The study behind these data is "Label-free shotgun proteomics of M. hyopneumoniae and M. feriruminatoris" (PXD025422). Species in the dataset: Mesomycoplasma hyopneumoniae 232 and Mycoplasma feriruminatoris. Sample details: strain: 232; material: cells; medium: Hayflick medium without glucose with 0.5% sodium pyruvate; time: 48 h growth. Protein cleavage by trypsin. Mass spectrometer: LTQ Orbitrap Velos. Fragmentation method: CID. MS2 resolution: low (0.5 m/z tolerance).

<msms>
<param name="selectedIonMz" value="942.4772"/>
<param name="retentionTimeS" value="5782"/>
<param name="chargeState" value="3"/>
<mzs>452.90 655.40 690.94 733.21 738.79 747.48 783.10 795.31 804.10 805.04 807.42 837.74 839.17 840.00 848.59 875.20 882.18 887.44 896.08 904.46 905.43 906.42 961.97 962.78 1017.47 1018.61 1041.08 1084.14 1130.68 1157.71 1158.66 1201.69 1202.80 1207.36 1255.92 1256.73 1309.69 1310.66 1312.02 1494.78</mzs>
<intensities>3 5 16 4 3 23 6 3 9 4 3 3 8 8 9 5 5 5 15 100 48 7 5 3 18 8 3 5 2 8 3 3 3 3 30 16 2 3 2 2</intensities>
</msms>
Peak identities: y7 at 807.42 | y8 at 904.46 | y8²⁺ at 452.90 | y9 at 1017.47 | y10 at 1130.68 | y11 at 1201.69 | y21²⁺ at 1157.71 | y22²⁺ at 1207.36 | y23²⁺ at 1255.92 | b12 at 1309.69 | b12²⁺ at 655.40 | b16²⁺ at 848.59 | y8-NH3 at 887.44 | b15-H2O²⁺ at 804.10 | b17-H2O²⁺ at 896.08 | y8+i at 905.43 | y9+i at 1018.61 | y11+i at 1202.80
Best hit: DSIPVFSSQHPNSIDAIIPFNDNLGK, probability 90%
Modifications: none
Error: +2.3 ppm
Matched intensity: 67%
Protein: Uncharacterized protein (mhp565, Q5ZZZ2)
Residues: 868-893
Order not fixed by the main ion series: D1-I3, F6-N12, S13-D15, F20-K26